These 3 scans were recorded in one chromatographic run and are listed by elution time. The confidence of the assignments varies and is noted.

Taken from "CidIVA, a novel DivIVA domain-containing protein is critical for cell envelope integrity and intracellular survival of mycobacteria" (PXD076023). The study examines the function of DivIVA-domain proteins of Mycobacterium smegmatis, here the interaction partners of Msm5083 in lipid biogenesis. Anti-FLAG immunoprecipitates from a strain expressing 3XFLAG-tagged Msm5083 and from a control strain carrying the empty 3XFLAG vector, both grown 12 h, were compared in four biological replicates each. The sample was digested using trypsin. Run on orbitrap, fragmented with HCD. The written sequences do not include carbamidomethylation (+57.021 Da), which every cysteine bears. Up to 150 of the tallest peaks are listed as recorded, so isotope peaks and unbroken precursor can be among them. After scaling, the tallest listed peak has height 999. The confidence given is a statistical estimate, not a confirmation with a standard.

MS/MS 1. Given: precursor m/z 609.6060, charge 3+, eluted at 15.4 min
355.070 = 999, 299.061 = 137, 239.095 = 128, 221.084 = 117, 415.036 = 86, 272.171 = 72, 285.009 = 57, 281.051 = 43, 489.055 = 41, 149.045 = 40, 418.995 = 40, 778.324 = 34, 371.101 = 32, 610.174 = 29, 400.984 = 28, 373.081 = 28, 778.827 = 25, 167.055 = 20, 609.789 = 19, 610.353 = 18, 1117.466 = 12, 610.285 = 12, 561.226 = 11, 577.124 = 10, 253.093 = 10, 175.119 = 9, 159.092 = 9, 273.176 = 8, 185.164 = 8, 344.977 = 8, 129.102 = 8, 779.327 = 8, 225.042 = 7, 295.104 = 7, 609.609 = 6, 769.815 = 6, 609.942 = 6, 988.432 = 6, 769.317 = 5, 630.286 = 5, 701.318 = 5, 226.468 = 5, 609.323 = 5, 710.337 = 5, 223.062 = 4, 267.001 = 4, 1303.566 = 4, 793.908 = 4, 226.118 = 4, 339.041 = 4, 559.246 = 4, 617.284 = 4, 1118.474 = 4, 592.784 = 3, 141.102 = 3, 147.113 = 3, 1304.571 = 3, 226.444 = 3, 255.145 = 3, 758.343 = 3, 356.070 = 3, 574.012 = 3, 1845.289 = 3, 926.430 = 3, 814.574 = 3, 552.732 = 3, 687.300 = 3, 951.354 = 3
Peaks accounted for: 175.12: y1, 272.17: y2, 710.34: y5, 559.25: b5, 630.29: b6, 701.32: b7, 758.34: b8, 988.43: b10, 1117.47: b11, 1303.57: b12, 778.32: b14++, 255.15: y2-NH3, 769.32: b14-H2O++, 769.82: b14-NH3++, 609.61: p+++, 159.09: immonium W, 273.18: y2 isotope, 609.94: p+++ isotope, 778.83: b14++ isotope, 779.33: b14++ 2nd isotope, 1118.47: b11 isotope, 1304.57: b12 isotope
ID: RSDEAAAGTEEWHDPR
Confidence in the match: 0.60

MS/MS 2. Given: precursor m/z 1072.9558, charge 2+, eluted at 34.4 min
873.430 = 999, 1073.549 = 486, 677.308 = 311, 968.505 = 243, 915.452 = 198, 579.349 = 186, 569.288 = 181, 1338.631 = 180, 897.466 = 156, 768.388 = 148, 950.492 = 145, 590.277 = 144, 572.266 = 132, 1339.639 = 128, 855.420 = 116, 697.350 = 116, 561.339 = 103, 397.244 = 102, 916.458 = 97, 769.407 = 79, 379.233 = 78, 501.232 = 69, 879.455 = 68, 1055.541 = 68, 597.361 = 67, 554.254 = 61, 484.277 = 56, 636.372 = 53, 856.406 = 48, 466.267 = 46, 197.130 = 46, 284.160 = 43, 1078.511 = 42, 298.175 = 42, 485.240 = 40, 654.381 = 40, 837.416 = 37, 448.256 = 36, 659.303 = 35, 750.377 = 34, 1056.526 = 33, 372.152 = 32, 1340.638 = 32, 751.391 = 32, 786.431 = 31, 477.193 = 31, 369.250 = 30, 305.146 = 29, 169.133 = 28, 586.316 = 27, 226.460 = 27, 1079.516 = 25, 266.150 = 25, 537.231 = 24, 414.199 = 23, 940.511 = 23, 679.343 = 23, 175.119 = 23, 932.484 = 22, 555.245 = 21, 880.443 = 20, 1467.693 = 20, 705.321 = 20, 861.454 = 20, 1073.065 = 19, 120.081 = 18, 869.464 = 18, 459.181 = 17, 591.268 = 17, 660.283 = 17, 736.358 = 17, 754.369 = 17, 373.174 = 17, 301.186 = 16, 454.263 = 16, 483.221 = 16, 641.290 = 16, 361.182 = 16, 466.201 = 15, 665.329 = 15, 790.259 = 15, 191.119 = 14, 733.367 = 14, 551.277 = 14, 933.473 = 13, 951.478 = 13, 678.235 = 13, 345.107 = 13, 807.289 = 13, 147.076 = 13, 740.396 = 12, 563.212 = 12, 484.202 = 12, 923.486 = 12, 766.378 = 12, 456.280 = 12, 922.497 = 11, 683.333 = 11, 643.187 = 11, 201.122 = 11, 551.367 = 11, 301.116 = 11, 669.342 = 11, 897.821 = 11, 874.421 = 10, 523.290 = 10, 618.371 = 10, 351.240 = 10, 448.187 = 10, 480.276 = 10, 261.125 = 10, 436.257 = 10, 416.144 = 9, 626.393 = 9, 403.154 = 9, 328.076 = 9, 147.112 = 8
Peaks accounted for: 175.12: y1, 361.18: y3, 591.27: y5, 705.32: y6, 915.45: y8, 1078.51: y9, 1338.63: y11, 1467.69: y12, 448.19: b4, 563.21: b5, 678.24: b6, 807.29: b7, 790.26: b7-NH3, 191.12: a2, 120.08: immonium F, 916.46: y8 isotope, 1079.52: y9 isotope, 1339.64: y11 isotope, 1340.64: y11 2nd isotope
ID: FADNDDEPYYPINTEADR
Confidence in the match: 0.90
Formula: C93H129N23O36 | Error: -0.0 ppm | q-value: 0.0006

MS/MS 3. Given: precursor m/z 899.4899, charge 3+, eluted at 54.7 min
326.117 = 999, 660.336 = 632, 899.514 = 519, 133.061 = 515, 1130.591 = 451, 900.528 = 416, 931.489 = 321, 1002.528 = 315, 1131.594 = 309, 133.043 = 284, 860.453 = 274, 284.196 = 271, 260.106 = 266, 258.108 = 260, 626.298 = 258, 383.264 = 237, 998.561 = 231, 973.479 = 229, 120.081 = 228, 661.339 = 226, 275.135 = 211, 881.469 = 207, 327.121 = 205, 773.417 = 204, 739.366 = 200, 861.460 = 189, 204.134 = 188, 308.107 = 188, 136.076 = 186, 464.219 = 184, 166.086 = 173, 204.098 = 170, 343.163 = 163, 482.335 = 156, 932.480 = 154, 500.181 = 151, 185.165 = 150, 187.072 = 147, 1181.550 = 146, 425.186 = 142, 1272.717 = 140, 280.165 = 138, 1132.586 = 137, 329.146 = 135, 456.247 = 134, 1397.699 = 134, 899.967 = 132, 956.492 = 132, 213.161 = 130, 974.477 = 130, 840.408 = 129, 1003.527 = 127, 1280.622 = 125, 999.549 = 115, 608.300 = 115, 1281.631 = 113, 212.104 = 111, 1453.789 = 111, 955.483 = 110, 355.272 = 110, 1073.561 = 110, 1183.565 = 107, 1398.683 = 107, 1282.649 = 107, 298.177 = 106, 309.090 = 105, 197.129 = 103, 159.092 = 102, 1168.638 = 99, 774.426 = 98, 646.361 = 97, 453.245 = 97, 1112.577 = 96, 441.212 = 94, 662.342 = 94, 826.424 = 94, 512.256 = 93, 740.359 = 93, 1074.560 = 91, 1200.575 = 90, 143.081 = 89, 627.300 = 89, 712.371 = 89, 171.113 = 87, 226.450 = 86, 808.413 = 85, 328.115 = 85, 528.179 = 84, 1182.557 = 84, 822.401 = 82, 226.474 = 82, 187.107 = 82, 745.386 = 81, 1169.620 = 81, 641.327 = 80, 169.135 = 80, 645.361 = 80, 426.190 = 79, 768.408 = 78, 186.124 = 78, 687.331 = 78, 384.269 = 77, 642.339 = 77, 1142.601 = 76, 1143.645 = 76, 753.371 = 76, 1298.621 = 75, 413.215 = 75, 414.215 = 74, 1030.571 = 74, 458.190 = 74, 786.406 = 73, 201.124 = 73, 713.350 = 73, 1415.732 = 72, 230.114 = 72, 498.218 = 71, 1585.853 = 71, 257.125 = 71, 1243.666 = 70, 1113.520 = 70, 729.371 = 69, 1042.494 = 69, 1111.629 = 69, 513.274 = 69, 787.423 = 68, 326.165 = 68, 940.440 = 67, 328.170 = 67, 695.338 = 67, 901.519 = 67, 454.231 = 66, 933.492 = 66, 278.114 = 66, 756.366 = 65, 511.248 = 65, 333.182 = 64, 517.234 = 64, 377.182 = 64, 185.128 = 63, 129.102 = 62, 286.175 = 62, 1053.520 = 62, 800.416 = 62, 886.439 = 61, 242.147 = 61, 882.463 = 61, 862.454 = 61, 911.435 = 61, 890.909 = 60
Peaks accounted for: 204.13: y2, 333.18: y3, 464.22: y4, 660.34: y6, 773.42: y7, 860.45: y8, 931.49: y9, 1002.53: y10, 1073.56: y11, 1130.59: y12, 1243.67: y13, 1415.73: y15, 1585.85: y17, 213.16: b2, 284.20: b3, 383.26: b4, 482.34: b5, 998.56: b11, 1111.63: b12, 1168.64: b13, 1453.79: b16, 129.10: y1-H2O, 186.12: y2-H2O, 187.11: y2-NH3, 642.34: y6-H2O, 1112.58: y12-H2O, 1397.70: y15-H2O, 1398.68: y15-NH3, 881.47: b10-H2O, 185.17: a2, 355.27: a4, 212.10: internal-AAS-H2O, 230.11: internal-AAS, 280.17: internal-SLP-H2O, 286.18: internal-VVS, 298.18: internal-SLP, 328.17: internal-PVM, 343.16: internal-GLGD, 384.27: b4 isotope, 661.34: y6 isotope, 662.34: y6 2nd isotope, 774.43: y7 isotope, 861.46: y8 isotope, 1003.53: y10 isotope, 1074.56: y11 isotope, 1131.59: y12 isotope
ID: LVAVVSDGSAVLGLGDIGAAASLPVMEGK
Confidence in the match: 0.99
Formula: C118H202N30O39S | Error: +0.5 ppm | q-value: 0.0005